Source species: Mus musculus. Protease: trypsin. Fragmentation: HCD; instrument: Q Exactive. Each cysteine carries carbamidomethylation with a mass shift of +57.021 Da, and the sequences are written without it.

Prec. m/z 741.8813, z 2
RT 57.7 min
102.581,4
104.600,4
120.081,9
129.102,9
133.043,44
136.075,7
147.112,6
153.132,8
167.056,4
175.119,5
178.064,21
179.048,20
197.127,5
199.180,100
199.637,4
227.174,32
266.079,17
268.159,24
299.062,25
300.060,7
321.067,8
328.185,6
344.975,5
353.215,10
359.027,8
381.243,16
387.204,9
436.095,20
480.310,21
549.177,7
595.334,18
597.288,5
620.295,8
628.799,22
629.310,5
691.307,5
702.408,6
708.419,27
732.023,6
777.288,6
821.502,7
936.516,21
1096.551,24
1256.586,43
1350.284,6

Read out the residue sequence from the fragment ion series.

The precursor sits at m/z 741.8813 with charge 2+, so the neutral mass is 1481.748 Da.

We read the y series from the C-terminus, starting from water plus a proton (19.018):
y1 153.132: +134.114 = K(+6.02)
y2 268.159: +115.027 = D
y3 381.243: +113.084 = L/I
y4 480.310: +99.067 = V
y5 595.334: +115.024 = D
y6 708.419: +113.085 = L/I
y7 821.502: +113.083 = L/I
y9 1096.551: +275.049 = a gap that may be C(+57.02) + D (this step gives no order)
y10 1256.586: +160.035 = C(+57.02)
From the last y ion up to MH+: 226.17 = possibly L/I + L/I

With a proton (1.007) as the starting point, the b ladder from the N-terminus reads:
b2 227.174: +226.167 = possibly L/I + L/I
b3 387.204: +160.030 = C(+57.02)

What the steps support is <226.167>C<275.049>LLDVLDK(+6); they leave the rest open. L = Leu or Ile.

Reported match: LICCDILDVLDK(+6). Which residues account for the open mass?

The gap of 226.167 is LI, calculated 226.168.
The gap of 275.049 is C(cam)D, calculated 275.058.
Whole peptide: calculated 1481.757 Da, measured 1481.748.

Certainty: very high, 99%
Peak assignments:
Imm-C(cam)	133.043
y1	153.132
a2	199.180
b2	227.174
y2	268.159
internal CC	321.067
internal LDV	328.185
y3	381.243
b3	387.204
internal CCD	436.095
y4	480.310
internal ICCD	549.177
y5	595.334
y10++	628.799
y6	708.419
y7	821.502
y9	1096.551
y10	1256.586